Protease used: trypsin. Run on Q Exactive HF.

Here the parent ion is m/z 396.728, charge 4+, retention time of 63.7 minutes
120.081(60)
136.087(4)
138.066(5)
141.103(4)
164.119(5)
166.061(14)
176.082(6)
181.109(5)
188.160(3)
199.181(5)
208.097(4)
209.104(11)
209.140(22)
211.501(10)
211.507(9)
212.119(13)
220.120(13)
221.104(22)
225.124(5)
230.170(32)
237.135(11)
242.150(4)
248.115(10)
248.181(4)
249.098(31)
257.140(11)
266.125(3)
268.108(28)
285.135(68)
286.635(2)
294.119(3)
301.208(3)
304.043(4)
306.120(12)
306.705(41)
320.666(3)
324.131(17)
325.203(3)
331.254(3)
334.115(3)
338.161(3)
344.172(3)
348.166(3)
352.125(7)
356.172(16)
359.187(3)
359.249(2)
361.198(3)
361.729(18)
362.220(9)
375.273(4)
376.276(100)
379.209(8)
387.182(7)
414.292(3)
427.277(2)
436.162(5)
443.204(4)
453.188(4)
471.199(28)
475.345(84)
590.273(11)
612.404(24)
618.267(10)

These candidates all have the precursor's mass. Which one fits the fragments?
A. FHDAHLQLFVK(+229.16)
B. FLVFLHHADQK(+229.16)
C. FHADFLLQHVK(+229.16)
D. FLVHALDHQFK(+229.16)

Candidate C.

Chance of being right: 99%
Fragment annotation: {"120.081": "imm. F", "181.109": "internal HA-CO", "209.104": "internal HA", "209.140": "internal HV-CO", "230.170": "whole tag", "237.135": "internal HV", "242.150": "internal LQ", "257.140": "a2", "266.125": "internal QH", "285.135": "b2", "306.705": "y3++", "324.131": "internal HAD", "338.161": "b3-H2O", "356.172": "b3", "359.249": "y1-NH3", "362.220": "y4-NH3++", "376.276": "y1", "379.209": "internal LQH", "427.277": "y5++", "443.204": "a4", "453.188": "b4-H2O", "471.199": "b4", "475.345": "y2", "590.273": "a5", "612.404": "y3", "618.267": "b5"}